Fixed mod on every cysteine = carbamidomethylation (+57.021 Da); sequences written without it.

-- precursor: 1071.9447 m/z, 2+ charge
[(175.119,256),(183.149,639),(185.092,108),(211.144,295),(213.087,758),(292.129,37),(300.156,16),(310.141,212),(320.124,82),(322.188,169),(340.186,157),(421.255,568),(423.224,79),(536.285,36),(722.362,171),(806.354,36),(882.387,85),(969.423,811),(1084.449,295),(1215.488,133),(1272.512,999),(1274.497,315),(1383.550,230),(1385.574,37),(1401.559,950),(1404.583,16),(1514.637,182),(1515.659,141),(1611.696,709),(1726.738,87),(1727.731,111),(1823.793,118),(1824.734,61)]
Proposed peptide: DGFPDPIEGMDSCWDVFR (almost certain, 99%)
PTMs: only the fixed ones | Theoretical neutral mass: 2141.8823 Da | Error: -3.5 ppm | Share of listed intensity explained: 94% | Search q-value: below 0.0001 | Precursor neutral mass: 2141.875 Da | Order taken from the database: D1-F3
Fragment annotation:
175.119	y1 +R
322.188	y2 +F
421.255	y3 +V
536.285	y4 +D
722.362	y5 +W
882.387	y6 +C
969.423	y7 +S
1084.449	y8 +D
1215.488	y9 +M
1272.512	y10 +G
1401.559	y11 +E
1514.637	y12 +I
1611.696	y13 +P
806.354	y13^2+
1726.738	y14 +D
1823.793	y15 +P
320.124	b3 +DGF
1383.550	y11-18
292.129	a3
183.149	PI-28 internal
185.092	PD-28 internal
211.144	PI internal
213.087	PD internal
300.156	IEG internal
310.141	PDP internal
340.186	PIE internal
423.224	PDPI internal
1727.731	y14 isotope

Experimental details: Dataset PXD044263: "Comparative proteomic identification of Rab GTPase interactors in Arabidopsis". The biological source of the sample is Arabidopsis thaliana. The study sought candidate interactors of post-Golgi Rab GTPases in Arabidopsis roots. GFP-tagged RAB-A5c, RAB-A2a and RAB-G3f were pulled down with anti-GFP beads from crosslinked microsomes, with untagged wild-type Col-0 plants as control, about three replicates per line. Interactor lists were ranked by comparing the proteomes. Sample details: strain: Col-0; material: roots; treatment: naphthyl acetic acid; dose: 5 µM; time: 3 days after treatment (17 days growth); medium: 0.3x Murashige and Skoog, 1% sucrose, liquid; extract: anti-GFP co-immunoprecipitation of crosslinked microsomes. Protease for the digest: trypsin. Mass spectrometer used: Q Exactive.